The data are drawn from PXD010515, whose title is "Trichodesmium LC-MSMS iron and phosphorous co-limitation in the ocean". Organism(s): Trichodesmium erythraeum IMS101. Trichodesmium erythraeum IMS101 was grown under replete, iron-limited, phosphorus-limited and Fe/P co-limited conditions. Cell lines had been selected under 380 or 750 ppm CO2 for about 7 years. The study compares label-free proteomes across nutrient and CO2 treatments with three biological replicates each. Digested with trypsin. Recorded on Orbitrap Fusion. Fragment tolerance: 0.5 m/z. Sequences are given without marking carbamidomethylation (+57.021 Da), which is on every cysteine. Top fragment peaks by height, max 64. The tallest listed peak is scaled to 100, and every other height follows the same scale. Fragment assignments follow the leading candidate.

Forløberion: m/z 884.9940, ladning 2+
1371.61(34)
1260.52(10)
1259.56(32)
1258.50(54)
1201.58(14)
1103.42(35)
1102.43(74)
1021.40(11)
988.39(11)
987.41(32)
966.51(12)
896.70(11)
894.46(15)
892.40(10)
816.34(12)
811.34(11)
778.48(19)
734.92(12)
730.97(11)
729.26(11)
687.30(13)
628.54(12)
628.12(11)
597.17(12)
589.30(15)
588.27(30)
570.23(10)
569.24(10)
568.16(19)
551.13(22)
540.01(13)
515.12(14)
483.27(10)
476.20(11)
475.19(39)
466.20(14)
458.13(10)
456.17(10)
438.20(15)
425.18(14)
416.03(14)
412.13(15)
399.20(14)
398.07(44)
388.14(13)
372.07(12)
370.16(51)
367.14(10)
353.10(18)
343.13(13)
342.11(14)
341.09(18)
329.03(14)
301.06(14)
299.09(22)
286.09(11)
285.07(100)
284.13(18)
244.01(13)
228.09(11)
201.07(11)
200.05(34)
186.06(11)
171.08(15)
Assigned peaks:
y_3 +QLK: 388.14
y_4 +S: 475.19
y_5 +I: 588.27
y_6 +V: 687.30
y_7 +E: 816.34
y_9 +GN: 987.41
y_10 +N[+0.9840]: 1102.43
y_11 +V: 1201.58
y_12 +G: 1258.50
y_13 +L: 1371.61
b_2 +VA: 171.08
b_3 +N: 285.07
b_4 +I: 398.07
b_6 +LG: 568.16
y_4-NH3: 458.13
b_6-NH3: 551.13
a_5: 483.27
a_9: 811.34
y_3-H2O or a_4: 370.16
b_4 isotope: 399.20
y_4 isotope: 476.20
y_5 isotope: 589.30
y_9 isotope: 988.39
y_10 isotope: 1103.42
y_12 isotope: 1259.56
Matches:
1) VANILGVN[+0.9840]GNEVISQLK: probable
2) VANILGVNGN[+0.9840]EVISQLK: outside chance
Too few site-determining ions to place the modification firmly.
Modifications: deamidation on N8 | Calculated mass: 1767.9731 Da | Error: +0.2 ppm | Share of listed intensity explained: 57% | Backbone bonds with an ion: 12 of 16 | Protein's organism: Trichodesmium erythraeum | Order not fixed by the main ion series: V1-A2, G9-N10, Q15-K17